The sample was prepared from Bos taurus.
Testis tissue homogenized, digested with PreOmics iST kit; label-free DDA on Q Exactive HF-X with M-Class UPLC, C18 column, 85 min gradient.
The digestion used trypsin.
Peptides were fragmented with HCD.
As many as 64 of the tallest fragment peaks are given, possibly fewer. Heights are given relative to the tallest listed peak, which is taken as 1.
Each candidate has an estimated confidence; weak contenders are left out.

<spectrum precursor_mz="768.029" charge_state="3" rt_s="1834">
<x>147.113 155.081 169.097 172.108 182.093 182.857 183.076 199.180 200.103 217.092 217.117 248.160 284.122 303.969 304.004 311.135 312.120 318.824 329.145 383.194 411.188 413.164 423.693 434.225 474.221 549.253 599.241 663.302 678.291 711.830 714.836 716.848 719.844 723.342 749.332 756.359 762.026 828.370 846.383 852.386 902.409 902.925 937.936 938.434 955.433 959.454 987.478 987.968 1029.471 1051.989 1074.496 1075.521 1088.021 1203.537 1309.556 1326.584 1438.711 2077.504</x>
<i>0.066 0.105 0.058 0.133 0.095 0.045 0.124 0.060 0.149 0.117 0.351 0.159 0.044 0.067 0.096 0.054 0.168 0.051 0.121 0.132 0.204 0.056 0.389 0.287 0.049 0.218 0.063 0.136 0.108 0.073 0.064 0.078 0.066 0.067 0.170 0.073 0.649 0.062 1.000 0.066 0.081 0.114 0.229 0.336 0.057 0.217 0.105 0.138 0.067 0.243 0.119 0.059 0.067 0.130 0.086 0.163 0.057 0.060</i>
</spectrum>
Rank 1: QAEVANQETKEDLPAEN(deam)GETK [99%]
Mods: deamidation on N17
Share of listed intensity explained: 73%
Protein match: Non-histone chromosomal protein HMG-14 (HMGN1, P02316)
Protein's organism: Bos taurus
Neutral mass: 2301.065 Da
Fragment assignments: y1 = 147.113 | internal PA = 169.097 | a2 = 172.108 | b2-18 = 182.093 | b2-17 = 183.076 | b2 = 200.103 | y2 = 248.160 | b3-18 = 311.135 | b3-17 = 312.120 | b3 = 329.145 | b4-17 = 411.188 | internal PAEN(deam) = 413.164 | y8(2+) = 423.693 | y4 = 434.225 | internal TKED = 474.221 | y5 = 549.253 | b12-18(2+) = 663.302 | y6 = 678.291 | y13(2+) = 716.848 | b13-18(2+) = 719.844 | b7-18 = 723.342 | y7 = 749.332 | precursor-18(3+) = 762.026 | y8-18 = 828.370 | y8 = 846.383 | b8-18 = 852.386 | y16(2+) = 902.409 | y17(2+) = 937.936 | y17(2+)+i = 938.434 | y18(2+) = 987.478 | y19(2+) = 1051.989 | y10 = 1074.496 | y11 = 1203.537 | b12-17 = 1326.584